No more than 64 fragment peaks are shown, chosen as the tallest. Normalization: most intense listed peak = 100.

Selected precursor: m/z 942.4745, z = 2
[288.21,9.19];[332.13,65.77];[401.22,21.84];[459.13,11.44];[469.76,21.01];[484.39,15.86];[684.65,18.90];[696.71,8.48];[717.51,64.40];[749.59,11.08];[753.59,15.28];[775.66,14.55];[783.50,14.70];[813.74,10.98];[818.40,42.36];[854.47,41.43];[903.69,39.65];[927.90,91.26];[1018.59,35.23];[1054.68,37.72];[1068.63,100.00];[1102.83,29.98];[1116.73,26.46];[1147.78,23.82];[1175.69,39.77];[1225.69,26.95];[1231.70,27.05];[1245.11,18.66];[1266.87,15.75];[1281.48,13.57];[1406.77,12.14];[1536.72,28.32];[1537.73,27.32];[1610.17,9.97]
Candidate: QFTIGGLLEATEYEFR[+10.0083] - medium
Neutral mass: 1882.934 Da
Assignments:
[288.21,9.19] ?;[332.13,65.77] y2;[401.22,21.84] ?;[459.13,11.44] ?;[469.76,21.01] ?;[484.39,15.86] ?;[684.65,18.90] ?;[696.71,8.48] ?;[717.51,64.40] b7;[749.59,11.08] ?;[753.59,15.28] y5;[775.66,14.55] ?;[783.50,14.70] ?;[813.74,10.98] b8-NH3;[818.40,42.36] ?;[854.47,41.43] y6;[903.69,39.65] ?;[927.90,91.26] ?;[1018.59,35.23] ?;[1054.68,37.72] y8;[1068.63,100.00] ?;[1102.83,29.98] ?;[1116.73,26.46] ?;[1147.78,23.82] ?;[1175.69,39.77] ?;[1225.69,26.95] ?;[1231.70,27.05] ?;[1245.11,18.66] ?;[1266.87,15.75] ?;[1281.48,13.57] ?;[1406.77,12.14] b13-NH3;[1536.72,28.32] ?;[1537.73,27.32] ?;[1610.17,9.97] ?

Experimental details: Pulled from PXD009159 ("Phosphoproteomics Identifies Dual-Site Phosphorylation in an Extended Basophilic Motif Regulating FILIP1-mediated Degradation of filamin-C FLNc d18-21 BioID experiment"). Organism: Mus musculus. The digestion used trypsin. What were the spectra measured on? LTQ Orbitrap Elite. Fragment m/z values are accurate only to about 0.5.